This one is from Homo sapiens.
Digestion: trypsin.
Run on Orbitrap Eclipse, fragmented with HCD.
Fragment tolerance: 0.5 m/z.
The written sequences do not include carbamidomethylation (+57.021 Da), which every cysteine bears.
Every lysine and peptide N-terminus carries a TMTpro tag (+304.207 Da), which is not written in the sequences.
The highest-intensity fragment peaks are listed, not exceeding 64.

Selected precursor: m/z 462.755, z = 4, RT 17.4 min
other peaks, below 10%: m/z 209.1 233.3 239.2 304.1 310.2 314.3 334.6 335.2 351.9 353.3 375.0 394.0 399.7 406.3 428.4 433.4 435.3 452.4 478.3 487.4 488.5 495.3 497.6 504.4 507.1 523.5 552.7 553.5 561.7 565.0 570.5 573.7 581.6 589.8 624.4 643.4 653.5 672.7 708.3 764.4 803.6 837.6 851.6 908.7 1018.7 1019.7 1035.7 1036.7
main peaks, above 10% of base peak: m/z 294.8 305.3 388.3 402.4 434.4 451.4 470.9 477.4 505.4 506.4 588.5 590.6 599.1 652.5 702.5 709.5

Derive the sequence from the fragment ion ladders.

Neutral precursor mass: 1846.991 Da, from m/z 462.755 at charge 4+.

For the y series, read from the C-terminus and start from water plus a proton (19.018):
y1 451.4: +432.4 = K(+304.21)
y2 588.5: +137.1 = H
y3 702.5: +114.0 = N
y4 803.6: +101.1 = T
Difference between MH+ and the last y ion: 1044.4 = an unread stretch

b series, reading in from the N-terminus, initial value a proton (1.007):
b1 434.4: +433.4 = E with the terminal +304.21
b2 505.4: +71.0 = A
b3 652.5: +147.1 = F
b4 709.5: +57.0 = G
b5 837.6: +128.1 = Q
b6 908.7: +71.1 = A

Joining the ladders at b 908.7 and y 803.6: 136.7 = H

Sequence matched: EAFGQAHTNHK (theoretical mass 1846.994 Da).

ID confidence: 99%
Ion assignments:
451.4,y1
588.5,y2
294.8,y2²⁺
702.5,y3
803.6,y4
402.4,y4²⁺
470.9,y5²⁺
599.1,y8²⁺
672.7,y9²⁺
434.4,b1
505.4,b2
652.5,b3
709.5,b4
837.6,b5
908.7,b6
523.5,b7²⁺
433.4,y1-H2O
487.4,b2-H2O
406.3,a1
477.4,a2
624.4,a3
435.3,b1 M+1
452.4,y1 M+1
653.5,b3 M+1